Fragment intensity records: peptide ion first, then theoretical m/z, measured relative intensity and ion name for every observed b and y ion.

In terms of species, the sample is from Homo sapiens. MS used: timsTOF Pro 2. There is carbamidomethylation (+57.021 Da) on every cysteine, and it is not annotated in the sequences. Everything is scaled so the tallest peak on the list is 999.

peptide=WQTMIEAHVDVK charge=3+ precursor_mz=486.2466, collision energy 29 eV
	910.499 | 637 (y8)
	797.415 | 98 (y7)
	668.373 | 411 (y6)
	597.336 | 108 (y5)
	460.277 | 989 (y4)
	361.208 | 323 (y3)
	246.181 | 999 (y2)

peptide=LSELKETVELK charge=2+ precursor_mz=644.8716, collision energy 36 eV
	1175.652 | 362 (y10)
	1142.630 | 448 (b10)
	1029.546 | 827 (b9)
	959.577 | 672 (y8)
	900.504 | 448 (b8)
	846.493 | 190 (y7)
	801.435 | 379 (b7)
	718.398 | 758 (y6)
	700.388 | 637 (b6)
	589.356 | 999 (y5)
	571.345 | 172 (b5)
	488.308 | 431 (y4)
	443.250 | 448 (b4)
	389.239 | 379 (y3)
	330.166 | 431 (b3)
	260.197 | 465 (y2)

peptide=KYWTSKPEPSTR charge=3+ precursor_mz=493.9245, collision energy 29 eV
	1188.601 | 200 (y10)
	1002.521 | 166 (y9)
	686.347 | 217 (y6)
	594.804 | 251 (y10++)
	589.294 | 205 (y5)
	579.293 | 263 (b4)
	501.764 | 268 (y9++)
	460.251 | 748 (y4)
	446.240 | 365 (b7++)
	407.725 | 999 (y7++)
	343.677 | 291 (y6++)
	292.166 | 148 (b2)

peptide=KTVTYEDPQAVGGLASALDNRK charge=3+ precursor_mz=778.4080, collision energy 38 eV
	1346.659 | 71 (b13)
	1232.616 | 71 (b11)
	1200.670 | 93 (y12)
	1133.547 | 200 (b10)
	1103.061 | 385 (y21++)
	1101.601 | 614 (y11)
	1062.510 | 78 (b9)
	1052.537 | 300 (y20++)
	1003.003 | 185 (y19++)
	987.558 | 214 (y9)
	958.984 | 185 (b19++)
	952.479 | 71 (y18++)
	874.474 | 78 (y8)
	837.399 | 307 (b7)
	806.426 | 164 (y16++)
	803.437 | 71 (y7)
	748.913 | 492 (y15++)
	716.405 | 228 (y6)
	673.833 | 685 (b13++)
	645.368 | 328 (y5)
	645.322 | 185 (b12++)
	616.812 | 450 (b11++)
	567.277 | 285 (b10++)
	551.304 | 999 (y11++)
	532.284 | 685 (y4)
	531.759 | 257 (b9++)
	522.793 | 771 (y10++)
	467.729 | 335 (b8++)
	437.741 | 414 (y8++)
	430.266 | 442 (b4)
	417.257 | 364 (y3)
	402.222 | 414 (y7++)
	329.218 | 164 (b3)
	303.214 | 150 (y2)

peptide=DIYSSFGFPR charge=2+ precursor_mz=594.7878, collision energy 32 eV
	960.457 | 333 (y8)
	797.394 | 333 (y7)
	713.314 | 160 (b6)
	710.362 | 999 (y6)
	623.330 | 253 (y5)
	476.262 | 345 (y4)
	419.240 | 154 (y3)
	392.182 | 62 (b3)
	272.172 | 173 (y2)

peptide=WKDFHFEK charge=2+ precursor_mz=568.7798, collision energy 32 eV
	950.473 | 953 (y7)
	822.378 | 139 (y6)
	714.336 | 488 (b5)
	707.351 | 267 (y5)
	560.283 | 244 (y4)
	430.208 | 407 (b3)
	423.224 | 871 (y3)
	147.113 | 999 (y1)

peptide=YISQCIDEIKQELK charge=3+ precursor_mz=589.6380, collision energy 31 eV
	1275.661 | 122 (y10)
	1115.631 | 233 (y9)
	1002.547 | 311 (y8)
	887.520 | 433 (y7)
	745.880 | 621 (y12++)
	645.393 | 111 (y5)
	638.334 | 999 (y10++)
	558.319 | 877 (y9++)
	517.298 | 133 (y4)
	277.155 | 511 (b2)

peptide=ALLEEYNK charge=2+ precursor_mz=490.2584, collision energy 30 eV
	908.472 | 115 (y7)
	795.388 | 999 (y6)
	682.304 | 689 (y5)
	553.262 | 459 (y4)
	424.219 | 356 (y3)
	261.156 | 907 (y2)

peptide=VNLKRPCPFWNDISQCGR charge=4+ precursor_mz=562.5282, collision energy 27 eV
	1135.495 | 55 (y9)
	949.416 | 237 (y8)
	868.482 | 155 (b7)
	835.373 | 61 (y7)
	764.380 | 304 (b12++)
	720.346 | 331 (y6)
	706.866 | 281 (b11++)
	649.845 | 121 (b10++)
	611.399 | 409 (b5)
	607.262 | 999 (y5)
	556.805 | 298 (b9++)
	520.230 | 287 (y4)
	483.271 | 155 (b8++)
	392.171 | 188 (y3)
	327.203 | 260 (b3)
	214.119 | 508 (b2)

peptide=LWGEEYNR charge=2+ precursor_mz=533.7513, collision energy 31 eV
	953.411 | 75 (y7)
	767.332 | 999 (y6)
	710.310 | 147 (y5)
	581.268 | 170 (y4)
	452.225 | 265 (y3)
	300.171 | 197 (b2)
	289.162 | 85 (y2)